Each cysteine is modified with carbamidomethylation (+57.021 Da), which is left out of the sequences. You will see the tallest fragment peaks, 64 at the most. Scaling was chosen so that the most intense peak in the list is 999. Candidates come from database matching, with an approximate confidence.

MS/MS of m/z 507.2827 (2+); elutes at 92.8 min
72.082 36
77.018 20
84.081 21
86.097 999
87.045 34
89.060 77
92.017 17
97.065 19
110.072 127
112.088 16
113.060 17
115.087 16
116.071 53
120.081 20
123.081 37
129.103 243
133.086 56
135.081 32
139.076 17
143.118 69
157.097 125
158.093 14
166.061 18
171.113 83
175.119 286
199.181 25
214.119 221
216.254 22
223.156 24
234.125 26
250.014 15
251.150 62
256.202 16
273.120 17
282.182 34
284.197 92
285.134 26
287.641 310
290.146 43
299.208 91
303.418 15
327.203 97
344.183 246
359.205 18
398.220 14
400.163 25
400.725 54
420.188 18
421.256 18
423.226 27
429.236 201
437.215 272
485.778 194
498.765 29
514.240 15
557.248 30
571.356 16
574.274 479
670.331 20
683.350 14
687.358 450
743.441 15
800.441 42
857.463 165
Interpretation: (carb)-LGILHFDR
Confidence: fairly high
Elemental formula: C46H72N14O12
Monoisotopic mass: 1012.5454 Da
Precursor mass error: +5.4 ppm
Share of listed intensity explained: 85%
Bond coverage: 7 of 7
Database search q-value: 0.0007
Organism: Candidatus Nitrospira
Order taken from the database: none
Annotated peaks:
175.119,y1+ +R
290.146,y2+ +D
437.215,y3+ +F
574.274,y4+ +H
287.641,y4++
687.358,y5+ +L
344.183,y5++
800.441,y6+ +I
400.725,y6++
857.463,y7+ +G
429.236,y7++
157.097,b1+ +(carb)-L
214.119,b2+ +G
327.203,b3+ +I
158.093,y1-NH3+
273.120,y2-NH3+
420.188,y3-NH3+
557.248,y4-NH3+
670.331,y5-NH3+
129.103,a1+
299.208,a3+
498.765,precursor-NH3++
143.118,internal-GI-CO
171.113,internal-GI
223.156,internal-LH-CO
251.150,internal-LH
284.197,internal-GIL
285.134,internal-HF
398.220,internal-LHF
400.163,internal-HFD
421.256,internal-GILH
86.097,imm. L/I
110.072,imm. H
112.088,imm. R-NH3
120.081,imm. F

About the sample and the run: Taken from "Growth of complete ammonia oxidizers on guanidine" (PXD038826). organism=Candidatus Nitrospira inopinata. Digestion protease: trypsin. Mass spectrometer: Q Exactive HF. Fragmentation method: HCD.